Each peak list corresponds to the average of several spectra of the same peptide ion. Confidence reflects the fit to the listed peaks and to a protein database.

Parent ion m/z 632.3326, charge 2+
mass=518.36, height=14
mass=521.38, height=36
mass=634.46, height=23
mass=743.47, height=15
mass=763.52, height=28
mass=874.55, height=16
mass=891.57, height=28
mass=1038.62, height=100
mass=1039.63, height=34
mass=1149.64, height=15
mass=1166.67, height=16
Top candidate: PQFQEIISSSK
Confidence: 99%
Cleavages seen: 6 of 10 | Source protein: ATP synthase subunit alpha, chloroplastic (atpA, P05022) | Location: 470-480 | Taxon: Zea mays | Order not fixed by the main ion series: I7-K11
What each peak is:
521.38: y5+
634.46: y6+
743.47: b6+
763.52: y7+
874.55: y8-NH3+
891.57: y8+
1038.62: y9+
1039.63: y9+ M+1
1149.64: y10-NH3+
1166.67: y10+

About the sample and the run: The material is from Zea mays. The peptide ions were fragmented by HCD. The fragment scans are low resolution (about ±0.5 m/z).